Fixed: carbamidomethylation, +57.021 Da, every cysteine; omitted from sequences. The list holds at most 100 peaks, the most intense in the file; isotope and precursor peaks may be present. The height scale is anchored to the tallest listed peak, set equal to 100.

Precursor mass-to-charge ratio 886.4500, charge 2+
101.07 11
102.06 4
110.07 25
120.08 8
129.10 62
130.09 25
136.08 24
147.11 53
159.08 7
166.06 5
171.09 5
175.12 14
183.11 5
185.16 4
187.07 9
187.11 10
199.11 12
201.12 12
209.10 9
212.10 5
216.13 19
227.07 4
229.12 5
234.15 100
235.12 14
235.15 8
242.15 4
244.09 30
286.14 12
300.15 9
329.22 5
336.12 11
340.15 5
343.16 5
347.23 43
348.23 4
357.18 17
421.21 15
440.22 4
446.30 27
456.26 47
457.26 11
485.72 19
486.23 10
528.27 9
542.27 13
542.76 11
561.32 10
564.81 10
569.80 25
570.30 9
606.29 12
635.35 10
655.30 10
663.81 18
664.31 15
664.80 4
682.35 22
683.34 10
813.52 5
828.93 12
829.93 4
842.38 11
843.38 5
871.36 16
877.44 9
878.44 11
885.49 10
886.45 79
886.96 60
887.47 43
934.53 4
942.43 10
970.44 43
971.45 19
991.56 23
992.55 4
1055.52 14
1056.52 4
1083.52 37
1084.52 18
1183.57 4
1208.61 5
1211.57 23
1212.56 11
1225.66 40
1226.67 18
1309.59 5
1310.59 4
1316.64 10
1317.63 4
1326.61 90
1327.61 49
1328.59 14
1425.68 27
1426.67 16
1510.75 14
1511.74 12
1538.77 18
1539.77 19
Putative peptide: DALRPECQLQDVLSK
Match confidence: 99%
Modifications: only the fixed ones
Chemical formula: C74H126N22O26S
Matched intensity: 69%
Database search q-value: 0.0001
Source protein: Uncharacterized protein (NCU05076, Q7RWK8)
Precursor neutral mass: 1770.885 Da
Order taken from the database: P5-E6
Peak annotations:
y2 234.15
b11 1326.61
precursor++ 886.45
y1-H2O 129.10
precursor++ isotope 886.96
y1 147.11
b11 isotope 1327.61
b4 456.26
b8 970.44
y3 347.23
b9 1083.52
int QD 244.09
b12 1425.68
y4 446.30
y1-NH3 130.09
b10 1211.57
b6 682.35
b8++ 485.72
b8 isotope 971.45
y2-H2O 216.13
b13 isotope 1539.77
b9 isotope 1084.52
b11++ 663.81
b13 1538.77
int LQD 357.18
b11++ isotope 664.31
b9++ 542.27
b10++ 606.29
int LS 201.12
y14++ 828.93
b7 842.38
b4 isotope 457.26
b9++ isotope 542.76
immonium Q 101.07
b11-NH3++ 655.30
b8++ isotope 486.23
y5 561.32
y11 1316.64
b2 187.07
b3 300.15
precursor-H2O++ 877.44
y2 isotope 235.15
a2 159.08
int QDV 343.16
b11-NH3 1309.59
b7 isotope 843.38
int LS-H2O 183.11
y3-H2O 329.22
int QL 242.15
immonium E 102.06
y11 isotope 1317.63
y3 isotope 348.23
b11-NH3 isotope 1310.59

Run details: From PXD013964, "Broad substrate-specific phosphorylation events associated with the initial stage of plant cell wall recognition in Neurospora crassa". Organism of origin: Neurospora crassa. The sample: strain: FGSC 2489; genotype: wild type; medium: Vogel's salts, pre-grown on 2% sucrose; treatment: glucomannodextrins; dose: 2 mM; time: 2 minute. Protease: trypsin. Measured on Q Exactive.